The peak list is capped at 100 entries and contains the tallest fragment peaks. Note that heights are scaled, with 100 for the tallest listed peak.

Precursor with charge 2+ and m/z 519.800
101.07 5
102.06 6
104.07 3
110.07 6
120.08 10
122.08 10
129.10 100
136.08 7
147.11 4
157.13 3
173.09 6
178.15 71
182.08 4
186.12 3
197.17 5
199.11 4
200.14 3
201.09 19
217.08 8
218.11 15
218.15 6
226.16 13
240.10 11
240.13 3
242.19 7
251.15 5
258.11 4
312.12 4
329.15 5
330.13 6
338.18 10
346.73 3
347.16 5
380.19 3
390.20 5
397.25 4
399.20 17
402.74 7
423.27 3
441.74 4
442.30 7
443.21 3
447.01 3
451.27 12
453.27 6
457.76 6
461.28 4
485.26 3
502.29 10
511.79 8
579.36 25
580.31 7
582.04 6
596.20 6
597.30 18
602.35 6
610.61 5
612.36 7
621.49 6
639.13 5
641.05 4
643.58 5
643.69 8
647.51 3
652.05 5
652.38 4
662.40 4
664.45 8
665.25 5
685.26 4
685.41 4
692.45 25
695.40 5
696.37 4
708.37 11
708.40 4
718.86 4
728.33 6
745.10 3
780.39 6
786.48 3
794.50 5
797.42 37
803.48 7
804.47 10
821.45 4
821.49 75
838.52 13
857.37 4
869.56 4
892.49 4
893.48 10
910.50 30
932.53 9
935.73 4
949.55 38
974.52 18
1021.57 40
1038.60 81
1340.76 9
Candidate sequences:
- KLTVHIEQA 0.99
Elemental formula: C46H79N13O14 | Share of listed intensity explained: 46% | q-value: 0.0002 | Precursor neutral mass: 1037.585 Da
Fragment assignments: 218.11 [y2], 347.16 [y3], 597.30 [y5], 696.37 [y6], 797.42 [y7], 910.50 [y8], 242.19 [b2], 442.30 [b4], 579.36 [b5], 692.45 [b6], 346.73 [b6^2+], 821.49 [b7], 949.55 [b8], 201.09 [y2-NH3], 329.15 [y3-H2O], 330.13 [y3-NH3], 443.21 [y4-NH3], 780.39 [y7-NH3], 892.49 [y8-H2O], 893.48 [y8-NH3], 803.48 [b7-H2O], 804.47 [b7-NH3], 402.74 [b7-NH3^2+], 932.53 [b8-NH3], 664.45 [a6], 1038.60 [p], 338.18 [internal TVH], 380.19 [internal HIE], 451.27 [internal LTVH], 101.07 [Q immonium], 102.06 [E immonium], 110.07 [H immonium]

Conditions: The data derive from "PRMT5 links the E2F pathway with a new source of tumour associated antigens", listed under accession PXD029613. The analysed material came from Homo sapiens. Conditions of this sample: strain: HCT116; material: colon cancer cells. No enzymatic digestion preceded the measurement of these peptides. What were the spectra measured on? Orbitrap Fusion Lumos.